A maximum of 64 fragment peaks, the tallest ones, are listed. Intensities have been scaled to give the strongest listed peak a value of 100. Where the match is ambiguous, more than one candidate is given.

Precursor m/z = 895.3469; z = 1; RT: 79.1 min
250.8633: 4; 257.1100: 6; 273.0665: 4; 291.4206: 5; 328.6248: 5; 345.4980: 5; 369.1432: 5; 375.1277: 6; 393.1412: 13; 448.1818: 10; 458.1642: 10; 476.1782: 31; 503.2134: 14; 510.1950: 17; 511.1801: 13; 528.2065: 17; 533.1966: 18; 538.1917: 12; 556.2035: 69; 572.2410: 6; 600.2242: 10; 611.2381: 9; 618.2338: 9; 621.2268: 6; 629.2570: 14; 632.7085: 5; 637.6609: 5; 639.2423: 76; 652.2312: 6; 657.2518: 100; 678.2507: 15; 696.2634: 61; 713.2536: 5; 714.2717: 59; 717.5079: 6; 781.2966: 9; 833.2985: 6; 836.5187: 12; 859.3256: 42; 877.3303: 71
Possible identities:
- GGYDYTGY: 0.99
Theoretical neutral mass: 894.3396 Da; Precursor mass error: +0.1 ppm; Share of listed intensity explained: 68%; Bonds covered: 6 of 7; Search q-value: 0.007; Precursor neutral mass: 894.340 Da; Order not shown by the fragments: none
Matched peaks: 503.2134: y4; 618.2338: y5; 781.2966: y6; 393.1412: b4; 556.2035: b5; 657.2518: b6; 714.2717: b7; 600.2242: y5-H2O; 375.1277: b4-H2O; 538.1917: b5-H2O; 639.2423: b6-H2O; 696.2634: b7-H2O; 528.2065: a5; 629.2570: a6; 877.3303: prec-H2O

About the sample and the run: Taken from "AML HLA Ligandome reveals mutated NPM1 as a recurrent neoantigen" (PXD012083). Sample origin: Homo sapiens. The study profiles HLA class I and class II (HLA-DR) ligandomes of primary acute myeloid leukemia tumor samples and two AML cell lines to look for endogenous neoantigens from recurrent shared mutations such as NPM1. Thirteen patient PBMC samples were each measured three times with complementary acquisition methods on an Orbitrap Elite, and the cell lines were measured on a Fusion Lumos. Sample conditions: material: peripheral blood mononuclear cells; clinical group: acute myeloid leukemia; extract: HLA-bound peptides (immunoprecipitation). No protease step here; the peptides were measured undigested. The data were collected using CID fragmentation.